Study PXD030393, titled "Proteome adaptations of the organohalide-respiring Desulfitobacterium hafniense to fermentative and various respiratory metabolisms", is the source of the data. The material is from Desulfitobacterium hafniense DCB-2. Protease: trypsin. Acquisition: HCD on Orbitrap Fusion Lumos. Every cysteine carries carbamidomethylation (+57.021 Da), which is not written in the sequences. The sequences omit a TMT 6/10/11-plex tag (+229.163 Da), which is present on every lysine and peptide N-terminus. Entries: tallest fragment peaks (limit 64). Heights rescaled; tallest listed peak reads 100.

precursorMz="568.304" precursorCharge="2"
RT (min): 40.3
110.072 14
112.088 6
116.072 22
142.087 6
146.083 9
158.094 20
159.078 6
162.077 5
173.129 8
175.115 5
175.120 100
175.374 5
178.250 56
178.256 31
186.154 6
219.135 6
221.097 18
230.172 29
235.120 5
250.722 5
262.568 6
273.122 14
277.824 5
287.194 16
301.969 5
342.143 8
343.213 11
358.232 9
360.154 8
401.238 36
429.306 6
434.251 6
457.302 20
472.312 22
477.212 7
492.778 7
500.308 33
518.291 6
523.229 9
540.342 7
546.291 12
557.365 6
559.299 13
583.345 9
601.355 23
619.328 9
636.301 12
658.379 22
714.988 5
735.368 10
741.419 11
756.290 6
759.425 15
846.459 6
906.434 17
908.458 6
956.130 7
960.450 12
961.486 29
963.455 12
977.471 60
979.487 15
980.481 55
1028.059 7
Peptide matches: {"GNVTGTSDR": 0.99}
Formula: C42[13C]4H79N14[15N]O18
Monoisotopic mass: 1134.5832 Da
Cleavages seen: 8 of 8
From protein: ABC transporter substrate-binding protein (Dhaf_4553, B8FWQ6)
Protein positions: 140-148
Species: Desulfitobacterium hafniense
Observed mass: 1134.593 Da
Residues the ladder does not order: none
Explained peaks: 112.09 (imm. R-NH3), 158.09 (y1-NH3), 159.08 (internal TG), 175.12 (y1), 230.17 (tag ion), 273.12 (y2-NH3), 287.19 (b1), 360.15 (y3-NH3), 401.24 (b2), 472.31 (a3), 500.31 (b3), 559.30 (p-H2O²⁺), 583.35 (b4-H2O), 601.36 (b4), 636.30 (y6), 658.38 (b5), 735.37 (y7), 741.42 (b6-H2O), 759.43 (b6), 846.46 (b7), 961.49 (b8)